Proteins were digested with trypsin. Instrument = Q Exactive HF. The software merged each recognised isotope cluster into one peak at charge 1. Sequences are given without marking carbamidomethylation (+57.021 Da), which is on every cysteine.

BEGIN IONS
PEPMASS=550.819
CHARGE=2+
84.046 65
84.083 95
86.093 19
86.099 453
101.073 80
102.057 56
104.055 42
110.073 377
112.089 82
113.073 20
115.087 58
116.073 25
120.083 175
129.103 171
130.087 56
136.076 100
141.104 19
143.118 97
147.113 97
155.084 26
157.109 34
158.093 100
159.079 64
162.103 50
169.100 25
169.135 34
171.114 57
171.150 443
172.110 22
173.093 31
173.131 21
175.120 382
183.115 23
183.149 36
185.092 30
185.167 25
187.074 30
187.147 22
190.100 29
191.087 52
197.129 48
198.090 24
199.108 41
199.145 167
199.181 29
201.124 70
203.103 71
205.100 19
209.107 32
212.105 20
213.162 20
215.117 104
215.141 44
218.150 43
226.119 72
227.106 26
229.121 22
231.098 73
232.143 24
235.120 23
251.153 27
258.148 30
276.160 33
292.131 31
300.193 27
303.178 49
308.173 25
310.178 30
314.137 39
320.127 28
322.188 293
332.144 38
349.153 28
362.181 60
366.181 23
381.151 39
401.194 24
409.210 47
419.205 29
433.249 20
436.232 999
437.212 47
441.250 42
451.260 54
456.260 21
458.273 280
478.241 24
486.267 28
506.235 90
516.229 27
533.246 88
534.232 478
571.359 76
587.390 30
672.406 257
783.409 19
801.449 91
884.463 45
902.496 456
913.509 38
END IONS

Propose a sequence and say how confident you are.
#1 VVTETLPSVR	confident

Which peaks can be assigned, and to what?
mz,ion
86.099,immonium L/I
157.109,y1-H2O
158.093,y1-NH3
171.150,a2
175.120,y1
199.145,b2
300.193,b3
314.137,TET-H2O internal
332.144,TET internal
441.250,y4-NH3
458.273,y4
571.359,y5
672.406,y6
801.449,y7
902.496,y8

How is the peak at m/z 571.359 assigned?
The signal at m/z 571.359 corresponds to y5, namely the last 5 residues (LPSVR), charge 1+.

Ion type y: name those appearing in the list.
y1, y4, y5, y6, y7 and y8.